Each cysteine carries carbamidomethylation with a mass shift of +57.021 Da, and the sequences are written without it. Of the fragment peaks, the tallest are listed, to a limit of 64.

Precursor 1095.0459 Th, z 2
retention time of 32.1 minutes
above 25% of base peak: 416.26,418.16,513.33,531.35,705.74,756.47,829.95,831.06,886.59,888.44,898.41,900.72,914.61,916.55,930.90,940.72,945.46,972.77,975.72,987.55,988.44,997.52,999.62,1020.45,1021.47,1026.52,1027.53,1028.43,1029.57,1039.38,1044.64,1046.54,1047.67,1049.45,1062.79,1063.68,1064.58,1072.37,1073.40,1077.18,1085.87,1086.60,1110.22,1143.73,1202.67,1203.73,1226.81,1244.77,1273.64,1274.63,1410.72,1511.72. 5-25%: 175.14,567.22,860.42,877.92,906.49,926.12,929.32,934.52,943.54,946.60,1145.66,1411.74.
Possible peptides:
#1 ASSTALFTHAGVTPTTDDQIR 99%
Chemical formula: C93H149N27O34
Theoretical neutral mass: 2188.0760 Da
Precursor mass error: +0.6 ppm
Bond coverage: 11 of 20
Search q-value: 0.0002
Neutral mass: 2188.077 Da
Fragment assignments:
| m/z | ion |
|---|---|
| 175.14 | y1 |
| 416.26 | y3 |
| 418.16 | b5 |
| 513.33 | b6-H2O |
| 531.35 | y4 or b6 |
| 756.47 | y14^2+ |
| 829.95 | y15^2+ or b17^2+ |
| 886.59 | y16^2+ |
| 888.44 | a9 |
| 898.41 | b9-H2O |
| 916.55 | b9 |
| 945.46 | y8 |
| 946.60 | y8 M+1 |
| 972.77 | y18^2+ |
| 987.55 | b10 |
| 988.44 | b10 M+1 |
| 1026.52 | b11-H2O |
| 1027.53 | b11-H2O M+1 |
| 1044.64 | b11 |
| 1046.54 | y9 |
| 1047.67 | y9 M+1 |
| 1085.87 | precursor-H2O^2+ |
| 1143.73 | b12 |
| 1145.66 | y10 |
| 1202.67 | y11 |
| 1203.73 | y11 M+1 |
| 1226.81 | b13-H2O |
| 1244.77 | b13 |
| 1273.64 | y12 |
| 1274.63 | y12 M+1 |
| 1410.72 | y13 |
| 1411.74 | y13 M+1 |
| 1511.72 | y14 |

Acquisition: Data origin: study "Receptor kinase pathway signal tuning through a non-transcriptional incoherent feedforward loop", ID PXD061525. The sample was taken from Arabidopsis thaliana. Conditions of this sample: treatment: mock; material: seedlings; time: 2 h treatment; extract: anti-GFP immunoprecipitate, MAKR5 gel band 60-100 kDa. Digestion: trypsin. MS instrument: Orbitrap Fusion. MS2 resolution: low (0.5 m/z tolerance).